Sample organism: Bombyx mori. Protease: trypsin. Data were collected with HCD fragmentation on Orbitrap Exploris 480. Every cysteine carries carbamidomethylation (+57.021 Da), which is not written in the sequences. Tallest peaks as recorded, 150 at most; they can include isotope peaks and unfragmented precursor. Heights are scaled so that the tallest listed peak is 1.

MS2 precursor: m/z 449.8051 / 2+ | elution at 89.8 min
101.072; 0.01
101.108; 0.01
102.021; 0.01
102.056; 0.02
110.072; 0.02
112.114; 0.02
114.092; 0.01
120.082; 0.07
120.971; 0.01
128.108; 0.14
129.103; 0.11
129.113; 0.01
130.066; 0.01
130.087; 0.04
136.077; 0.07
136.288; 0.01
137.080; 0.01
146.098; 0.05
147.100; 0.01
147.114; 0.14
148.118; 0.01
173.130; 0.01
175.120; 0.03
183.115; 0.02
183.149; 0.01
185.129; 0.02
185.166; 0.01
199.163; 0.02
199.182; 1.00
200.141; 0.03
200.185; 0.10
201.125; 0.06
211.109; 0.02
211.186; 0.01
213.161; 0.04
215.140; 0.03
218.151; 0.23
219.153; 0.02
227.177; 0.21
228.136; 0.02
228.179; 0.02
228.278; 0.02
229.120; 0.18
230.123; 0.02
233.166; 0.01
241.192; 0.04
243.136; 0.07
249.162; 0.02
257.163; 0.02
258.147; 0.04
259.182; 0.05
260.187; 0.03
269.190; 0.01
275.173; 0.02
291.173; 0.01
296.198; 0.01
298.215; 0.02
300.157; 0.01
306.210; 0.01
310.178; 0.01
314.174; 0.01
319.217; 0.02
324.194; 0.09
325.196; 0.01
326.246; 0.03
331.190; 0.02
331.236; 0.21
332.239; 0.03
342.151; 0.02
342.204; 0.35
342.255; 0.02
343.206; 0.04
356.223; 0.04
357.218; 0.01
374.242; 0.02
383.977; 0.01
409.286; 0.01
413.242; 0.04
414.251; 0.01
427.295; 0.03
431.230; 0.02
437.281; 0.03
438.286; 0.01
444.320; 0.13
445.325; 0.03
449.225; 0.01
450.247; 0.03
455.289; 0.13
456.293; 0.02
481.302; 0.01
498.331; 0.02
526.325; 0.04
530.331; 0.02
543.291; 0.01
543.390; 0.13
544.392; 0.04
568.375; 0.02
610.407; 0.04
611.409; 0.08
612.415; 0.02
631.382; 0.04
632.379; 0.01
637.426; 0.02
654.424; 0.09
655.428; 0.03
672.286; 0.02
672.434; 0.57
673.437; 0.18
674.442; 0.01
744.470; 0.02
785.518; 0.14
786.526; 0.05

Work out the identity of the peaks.
y1	147.114
y2	218.151
y3	331.236
y4	444.320
y5	543.390
y6	672.434
y7	785.518
b2	227.177
b3	356.223
b4	455.289
b5	568.375
y1-H2O	129.103
y1-NH3	130.087
y2-H2O	200.141
y2-NH3	201.125
y4-NH3	427.295
y6-H2O	654.424
b4-H2O	437.281
a2	199.182
internal LA	185.129
internal VL-CO	185.166
internal EV-H2O	211.109
internal VL	213.161
internal IE-CO	215.140
internal EV	229.120
internal IE	243.136
internal LLA	298.215
internal IEV-H2O	324.194
internal VLL	326.246
internal IEV	342.204
immonium K	101.108
immonium E	102.056
y1 isotope	148.118
a2 isotope	200.185
y2 isotope	219.153
b2 isotope	228.179
internal EV isotope	230.123
internal IEV-H2O isotope	325.196
y3 isotope	332.239
internal IEV isotope	343.206
b4-H2O isotope	438.286
y4 isotope	445.325
b4 isotope	456.293
y5 isotope	544.392
y6-H2O isotope	655.428
y6 isotope	673.437
y6 2nd isotope	674.442
y7 isotope	786.526

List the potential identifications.
1) LIEVLLAK, probability 0.99

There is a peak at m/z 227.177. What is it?
The peak at m/z 227.177 is assigned to b2, which represents the first 2 residues (LI), charge 1+.